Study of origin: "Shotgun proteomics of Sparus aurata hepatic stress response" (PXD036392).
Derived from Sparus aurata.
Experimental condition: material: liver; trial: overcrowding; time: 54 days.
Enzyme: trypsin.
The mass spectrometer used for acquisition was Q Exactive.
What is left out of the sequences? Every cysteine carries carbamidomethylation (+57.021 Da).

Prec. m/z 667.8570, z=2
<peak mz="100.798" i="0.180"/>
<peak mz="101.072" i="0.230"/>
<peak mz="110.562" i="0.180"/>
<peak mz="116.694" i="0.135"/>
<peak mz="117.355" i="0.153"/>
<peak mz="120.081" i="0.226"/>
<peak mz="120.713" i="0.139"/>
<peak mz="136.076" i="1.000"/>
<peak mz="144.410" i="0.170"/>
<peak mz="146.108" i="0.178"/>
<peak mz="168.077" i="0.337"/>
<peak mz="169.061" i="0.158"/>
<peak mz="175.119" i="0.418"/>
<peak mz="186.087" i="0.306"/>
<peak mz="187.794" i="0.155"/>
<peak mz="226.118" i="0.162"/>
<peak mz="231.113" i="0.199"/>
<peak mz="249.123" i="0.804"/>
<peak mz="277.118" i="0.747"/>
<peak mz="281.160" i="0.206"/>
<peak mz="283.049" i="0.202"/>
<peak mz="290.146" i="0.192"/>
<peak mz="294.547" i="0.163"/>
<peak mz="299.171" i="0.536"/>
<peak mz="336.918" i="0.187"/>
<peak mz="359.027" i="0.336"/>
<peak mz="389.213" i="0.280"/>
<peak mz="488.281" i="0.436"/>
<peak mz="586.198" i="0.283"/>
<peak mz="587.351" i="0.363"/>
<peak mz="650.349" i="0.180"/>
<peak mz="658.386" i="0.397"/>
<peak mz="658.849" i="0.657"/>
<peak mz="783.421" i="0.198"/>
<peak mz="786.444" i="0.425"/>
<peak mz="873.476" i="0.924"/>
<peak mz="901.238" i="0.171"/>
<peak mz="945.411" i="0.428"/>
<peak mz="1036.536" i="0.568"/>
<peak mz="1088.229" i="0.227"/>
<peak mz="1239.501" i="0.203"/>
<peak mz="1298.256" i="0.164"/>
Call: QGIYSQAVVVDR
Estimated confidence: confident
Mods: none | Molecular formula: C58H95N17O19 | Precursor error: +0.3 ppm | Backbone bonds with an ion: 10 of 11 | Protein match: 2-iminobutanoate/2-iminopropanoate deaminase (RIDA, A0A671U0Y2) | Location: 18-29
Peaks accounted for: 175.119 y1+, 290.146 y2+, 389.213 y3+, 488.281 y4+, 587.351 y5+, 658.386 y6+, 786.444 y7+, 873.476 y8+, 1036.536 y9+, 186.087 b2+, 299.171 b3+, 168.077 b2-H2O+, 169.061 b2-NH3+, 281.160 b3-H2O+, 101.072 a1+, 658.849 p-H2O++, 136.076 Y immonium